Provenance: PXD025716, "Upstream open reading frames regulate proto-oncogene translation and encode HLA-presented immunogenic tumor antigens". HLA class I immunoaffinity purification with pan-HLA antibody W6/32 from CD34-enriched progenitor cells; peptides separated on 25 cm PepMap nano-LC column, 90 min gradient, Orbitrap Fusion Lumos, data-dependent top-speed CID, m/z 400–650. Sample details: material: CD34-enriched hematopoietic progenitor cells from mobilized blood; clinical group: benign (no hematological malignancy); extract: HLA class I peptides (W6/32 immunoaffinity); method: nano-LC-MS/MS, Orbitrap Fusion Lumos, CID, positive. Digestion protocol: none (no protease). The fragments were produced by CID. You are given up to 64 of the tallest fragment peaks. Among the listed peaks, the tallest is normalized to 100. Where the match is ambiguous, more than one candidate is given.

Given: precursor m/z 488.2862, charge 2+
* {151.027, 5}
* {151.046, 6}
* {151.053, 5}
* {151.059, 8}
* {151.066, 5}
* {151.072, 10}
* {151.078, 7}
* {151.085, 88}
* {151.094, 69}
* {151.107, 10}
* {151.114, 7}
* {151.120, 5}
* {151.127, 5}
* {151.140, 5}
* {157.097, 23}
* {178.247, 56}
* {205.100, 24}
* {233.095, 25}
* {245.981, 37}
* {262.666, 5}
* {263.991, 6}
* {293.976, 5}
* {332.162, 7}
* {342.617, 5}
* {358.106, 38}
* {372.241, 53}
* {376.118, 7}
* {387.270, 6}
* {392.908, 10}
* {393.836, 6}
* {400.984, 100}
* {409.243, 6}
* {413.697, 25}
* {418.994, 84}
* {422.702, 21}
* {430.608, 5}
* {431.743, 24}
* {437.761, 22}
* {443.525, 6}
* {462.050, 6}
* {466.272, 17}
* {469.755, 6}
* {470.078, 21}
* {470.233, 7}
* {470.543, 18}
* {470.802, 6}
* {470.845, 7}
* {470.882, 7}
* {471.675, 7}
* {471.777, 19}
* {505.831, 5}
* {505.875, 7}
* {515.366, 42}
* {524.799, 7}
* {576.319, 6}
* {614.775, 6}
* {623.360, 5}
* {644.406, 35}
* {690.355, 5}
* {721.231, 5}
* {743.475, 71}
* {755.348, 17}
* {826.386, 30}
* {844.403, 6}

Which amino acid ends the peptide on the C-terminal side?
L/I = leucine or isoleucine.

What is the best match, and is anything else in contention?
- TMVEKRVL - 99%

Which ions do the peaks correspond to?
205.100 -> a2, 233.095 -> b2, 332.162 -> b3, 372.241 -> y6^2, 387.270 -> y3, 437.761 -> y7^2, 515.366 -> y4, 644.406 -> y5, 743.475 -> y6

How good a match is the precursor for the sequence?
From the calculated m/z, 488.2864, an error of -0.5 ppm follows.

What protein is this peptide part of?
Protein kinase C alpha type (PRKCA, P17252), residues 384 to 391 (shared; other genes: 3).

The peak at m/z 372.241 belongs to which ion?
That peak, m/z 372.241, is y6^2: the last 6 residues (VEKRVL), charge 2+.